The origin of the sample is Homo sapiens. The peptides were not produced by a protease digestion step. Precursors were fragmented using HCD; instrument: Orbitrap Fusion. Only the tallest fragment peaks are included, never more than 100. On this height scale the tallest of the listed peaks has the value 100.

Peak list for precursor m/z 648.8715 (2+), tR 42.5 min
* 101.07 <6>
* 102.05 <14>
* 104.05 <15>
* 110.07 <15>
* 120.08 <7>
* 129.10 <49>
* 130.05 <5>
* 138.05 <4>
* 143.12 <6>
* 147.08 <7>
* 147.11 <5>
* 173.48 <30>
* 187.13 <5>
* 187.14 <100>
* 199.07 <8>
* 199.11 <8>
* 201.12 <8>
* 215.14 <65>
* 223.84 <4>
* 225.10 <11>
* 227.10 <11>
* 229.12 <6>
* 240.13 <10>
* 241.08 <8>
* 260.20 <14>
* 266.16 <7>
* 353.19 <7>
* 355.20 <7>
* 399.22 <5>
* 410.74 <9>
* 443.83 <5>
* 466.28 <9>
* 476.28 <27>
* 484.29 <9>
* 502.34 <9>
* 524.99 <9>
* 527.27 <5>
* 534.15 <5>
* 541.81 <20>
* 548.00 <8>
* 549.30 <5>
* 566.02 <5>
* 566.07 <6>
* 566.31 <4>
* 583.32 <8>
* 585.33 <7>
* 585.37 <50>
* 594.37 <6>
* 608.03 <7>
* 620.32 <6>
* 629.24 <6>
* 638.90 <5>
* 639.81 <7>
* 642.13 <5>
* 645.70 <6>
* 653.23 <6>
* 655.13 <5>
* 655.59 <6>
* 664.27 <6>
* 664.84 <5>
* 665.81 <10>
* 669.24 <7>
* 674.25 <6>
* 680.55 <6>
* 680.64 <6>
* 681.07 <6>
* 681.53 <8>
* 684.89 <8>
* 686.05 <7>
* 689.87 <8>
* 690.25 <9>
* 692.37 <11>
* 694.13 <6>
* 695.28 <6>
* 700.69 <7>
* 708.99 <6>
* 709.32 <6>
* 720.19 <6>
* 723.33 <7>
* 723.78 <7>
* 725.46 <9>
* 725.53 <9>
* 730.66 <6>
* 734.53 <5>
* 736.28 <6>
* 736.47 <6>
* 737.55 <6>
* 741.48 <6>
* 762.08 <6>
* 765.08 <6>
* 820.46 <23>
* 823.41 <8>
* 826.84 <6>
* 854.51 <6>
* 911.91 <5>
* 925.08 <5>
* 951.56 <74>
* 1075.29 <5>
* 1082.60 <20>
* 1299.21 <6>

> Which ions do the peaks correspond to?
102.05 immonium E, 104.05 immonium M, 110.07 immonium H, 187.14 a2, 215.14 b2, 260.20 y2, 353.19 internal SHK, 355.20 internal PEK, 466.28 y4-H2O, 476.28 y8++, 484.29 y4, 541.81 y9++, 583.32 b10++, 692.37 internal PEKLSH, 725.46 y6, 854.51 y7, 951.56 y8, 1082.60 y9

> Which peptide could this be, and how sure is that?
TLMPEKLSHKL, very high

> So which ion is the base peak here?
m/z 187.14 is assigned as a2, that is, the first 2 residues (TL), charge 1+, minus CO.